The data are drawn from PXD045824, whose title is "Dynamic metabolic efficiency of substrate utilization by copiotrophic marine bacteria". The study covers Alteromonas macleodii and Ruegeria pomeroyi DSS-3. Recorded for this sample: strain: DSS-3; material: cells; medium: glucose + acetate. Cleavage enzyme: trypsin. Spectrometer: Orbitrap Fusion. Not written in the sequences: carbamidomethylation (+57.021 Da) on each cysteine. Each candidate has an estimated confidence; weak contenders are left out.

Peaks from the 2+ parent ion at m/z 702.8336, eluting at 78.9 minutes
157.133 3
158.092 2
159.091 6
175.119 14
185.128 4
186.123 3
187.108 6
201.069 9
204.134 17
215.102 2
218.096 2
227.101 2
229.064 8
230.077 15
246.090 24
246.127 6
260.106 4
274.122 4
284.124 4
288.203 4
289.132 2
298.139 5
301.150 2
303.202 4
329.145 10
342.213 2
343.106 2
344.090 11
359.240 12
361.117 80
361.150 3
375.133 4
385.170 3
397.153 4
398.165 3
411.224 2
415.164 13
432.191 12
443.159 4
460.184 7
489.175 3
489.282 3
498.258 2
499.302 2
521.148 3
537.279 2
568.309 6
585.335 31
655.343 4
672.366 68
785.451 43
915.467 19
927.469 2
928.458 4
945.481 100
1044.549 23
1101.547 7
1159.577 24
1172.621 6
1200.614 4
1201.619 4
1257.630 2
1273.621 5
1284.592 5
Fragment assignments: 157.133 = int. AL-CO; 158.092 = y1-NH3; 175.119 = y1; 185.128 = int. AL; 187.108 = int. DV-CO; 215.102 = int. DV; 218.096 = a2; 227.101 = int. PE; 229.064 = b2-NH3; 230.077 = int. ND; 246.090 = b2; 246.127 = int. CI-CO; 260.106 = int. VC; 274.122 = int. CI; 288.203 = y2; 298.139 = int. PEA; 329.145 = int. NDV; 342.213 = y3-NH3; 343.106 = b3-H2O; 344.090 = b3-NH3; 359.240 = y3; 361.117 = b3; 375.133 = int. DVC; 385.170 = int. SPEA; 411.224 = int. PEAL; 432.191 = a4; 443.159 = b4-NH3; 460.184 = b4; 489.175 = int. NDVC; 568.309 = y5-NH3; 585.335 = y5; 655.343 = y6-NH3; 672.366 = y6; 785.451 = y7; 927.469 = y8-H2O; 928.458 = y8-NH3; 945.481 = y8; 1044.549 = y9; 1159.577 = y10; 1273.621 = y11
Shortlist: {"MNDVCISPEALR": 0.99}
Formula: C57H97N17O20S2 | Error: -0.8 ppm | Share of listed intensity explained: 81% | Cleavages seen: 10 of 11 | Organism: Ruegeria pomeroyi | Residues whose order the peaks leave open: P8-E9